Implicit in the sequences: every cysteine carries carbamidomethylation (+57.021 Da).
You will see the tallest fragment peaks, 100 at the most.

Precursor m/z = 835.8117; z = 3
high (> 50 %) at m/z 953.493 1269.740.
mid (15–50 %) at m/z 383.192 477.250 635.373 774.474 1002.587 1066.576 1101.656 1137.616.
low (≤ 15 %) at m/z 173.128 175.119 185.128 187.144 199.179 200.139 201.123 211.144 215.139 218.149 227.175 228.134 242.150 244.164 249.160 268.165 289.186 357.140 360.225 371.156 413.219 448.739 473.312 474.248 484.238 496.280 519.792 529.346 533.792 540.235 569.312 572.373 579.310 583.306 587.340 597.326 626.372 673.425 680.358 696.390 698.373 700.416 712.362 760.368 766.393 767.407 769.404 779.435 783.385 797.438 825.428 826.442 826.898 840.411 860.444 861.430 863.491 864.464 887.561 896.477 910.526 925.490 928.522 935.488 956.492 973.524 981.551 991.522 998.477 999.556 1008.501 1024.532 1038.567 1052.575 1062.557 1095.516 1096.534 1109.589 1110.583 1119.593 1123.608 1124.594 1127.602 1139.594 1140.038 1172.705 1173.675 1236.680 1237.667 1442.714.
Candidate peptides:
* LPSADLVEAGIAVPAVDLTTVIAAAK 98%
Formula: C113H193N27O36
Monoisotopic mass: 2504.4102 Da
Precursor error: +1.2 ppm
Explained intensity: 59%
Backbone bonds with an ion: 21 of 25
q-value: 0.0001
Explained peaks: y(2)+ = 218.149; y(3)+ = 289.186; y(4)+ = 360.225; y(5)+ = 473.312; y(6)+ = 572.373; y(7)+ = 673.425; y(8)+ = 774.474; y(9)+ = 887.561; y(10)+ = 1002.587; y(11)+ = 1101.656; y(12)+ = 1172.705; y(13)+ = 1269.740; y(13)++ = 635.373; b(2)+ = 211.144; b(5)+ = 484.238; b(6)+ = 597.326; b(7)+ = 696.390; b(8)+ = 825.428; b(9)+ = 896.477; b(10)+ = 953.493; b(11)+ = 1066.576; b(12)+ = 1137.616; b(13)+ = 1236.680; y(2)-H2O+ = 200.139; y(2)-NH3+ = 201.123; y(13)-H2O++ = 626.372; b(6)-H2O+ = 579.310; b(10)-H2O+ = 935.488; b(12)-H2O+ = 1119.593; a(8)+ = 797.438; int IA = 185.128; int LT-CO = 187.144; int LT = 215.139; int AGI = 242.150; int AVP = 268.165; int PSAD = 371.156; int PAVD = 383.192; int PAVDL = 496.280; int PSADLV = 583.306

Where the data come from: The digestion used trypsin.